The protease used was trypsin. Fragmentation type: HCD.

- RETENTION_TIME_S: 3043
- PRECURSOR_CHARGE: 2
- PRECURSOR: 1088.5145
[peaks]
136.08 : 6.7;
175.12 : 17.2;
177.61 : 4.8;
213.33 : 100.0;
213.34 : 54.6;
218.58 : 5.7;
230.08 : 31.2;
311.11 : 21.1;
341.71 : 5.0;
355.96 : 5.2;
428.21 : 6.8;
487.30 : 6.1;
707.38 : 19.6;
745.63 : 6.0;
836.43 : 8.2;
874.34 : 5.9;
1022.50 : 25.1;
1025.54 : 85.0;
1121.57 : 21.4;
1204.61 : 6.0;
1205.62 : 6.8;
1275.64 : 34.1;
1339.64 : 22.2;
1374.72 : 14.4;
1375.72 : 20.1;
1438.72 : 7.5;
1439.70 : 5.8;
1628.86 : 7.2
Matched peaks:
- y1 +R, 175.12
- y4 +NVV, 487.30
- y6 +GY, 707.38
- y7 +E, 836.43
- y8 +W, 1022.50
- y9 +V, 1121.57
- y11 +AM(ox), 1339.64
- y12 +V, 1438.72
- b2 +YM(ox), 311.11
- y10-64, 1204.61
- y11-64, 1275.64
- y12-64, 1374.72
- imm. Y, 136.08
- y10-64 M+1, 1205.62
- y12-64 M+1, 1375.72
Rank 1: YM(ox)SSGPVVAM(ox)VWEGYNVVR (0.99)
Elemental formula: C97H146N24O29S2
Calculated mass: 2175.0129 Da
Error: +0.7 ppm
Intensity explained: 42%
Bond coverage: 9 of 18
Source protein: Nucleoside diphosphate kinase, mitochondrial (NME4, O00746)
Residues: 100-118
Neutral mass: 2175.014 Da